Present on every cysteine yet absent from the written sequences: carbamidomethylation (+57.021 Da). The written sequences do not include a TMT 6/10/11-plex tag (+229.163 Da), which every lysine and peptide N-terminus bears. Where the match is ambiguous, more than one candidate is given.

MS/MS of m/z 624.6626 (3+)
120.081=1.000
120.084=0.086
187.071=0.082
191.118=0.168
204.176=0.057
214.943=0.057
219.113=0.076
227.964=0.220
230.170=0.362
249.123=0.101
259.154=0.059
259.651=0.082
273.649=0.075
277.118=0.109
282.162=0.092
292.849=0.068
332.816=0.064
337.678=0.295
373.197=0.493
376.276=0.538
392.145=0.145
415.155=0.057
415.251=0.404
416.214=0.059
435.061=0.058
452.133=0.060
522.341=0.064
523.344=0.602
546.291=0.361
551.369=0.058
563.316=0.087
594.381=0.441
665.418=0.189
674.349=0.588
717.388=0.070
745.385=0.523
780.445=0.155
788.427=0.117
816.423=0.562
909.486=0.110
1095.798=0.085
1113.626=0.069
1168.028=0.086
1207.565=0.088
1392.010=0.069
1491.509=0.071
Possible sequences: {"GQMQAAFEDAAFK": "near certain, 99%"}
Monoisotopic mass: 1870.9653 Da
Precursor error: +0.4 ppm
Cleavages seen: 11 of 12
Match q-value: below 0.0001
Species: Drosophila melanogaster
Measured neutral mass: 1870.966 Da
Order not shown by the fragments: G1-Q2
Labelled peaks:
120.081=1.000 immonium F
120.084=0.086 ?
187.071=0.082 internal DA
191.118=0.168 internal AF-CO
204.176=0.057 ?
214.943=0.057 ?
219.113=0.076 internal AF
227.964=0.220 ?
230.170=0.362 cleaved tag
249.123=0.101 internal FE-CO
259.154=0.059 ?
259.651=0.082 ?
273.649=0.075 ?
277.118=0.109 internal FE
282.162=0.092 ?
292.849=0.068 ?
332.816=0.064 ?
337.678=0.295 ?
373.197=0.493 ?
376.276=0.538 y1
392.145=0.145 internal FED
415.155=0.057 ?
415.251=0.404 b2
416.214=0.059 ?
435.061=0.058 ?
452.133=0.060 ?
522.341=0.064 ?
523.344=0.602 y2
546.291=0.361 b3
551.369=0.058 ?
563.316=0.087 ?
594.381=0.441 y3
665.418=0.189 y4
674.349=0.588 b4
717.388=0.070 a5
745.385=0.523 b5
780.445=0.155 y5
788.427=0.117 a6
816.423=0.562 b6
909.486=0.110 y6
1095.798=0.085 ?
1113.626=0.069 ?
1168.028=0.086 ?
1207.565=0.088 b9
1392.010=0.069 ?
1491.509=0.071 ?

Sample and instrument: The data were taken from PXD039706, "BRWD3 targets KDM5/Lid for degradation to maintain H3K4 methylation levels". The sample under study is from Drosophila melanogaster. The sample: material: embryos; time: 18-24 h after egg laying; extract: anti-HA immunoprecipitation; mixed conditions: BRWD3-HA IP and Oregon-R control IP, 3 replicates each. Digest: trypsin. Fragment spectra were generated by HCD and measured on Orbitrap Fusion.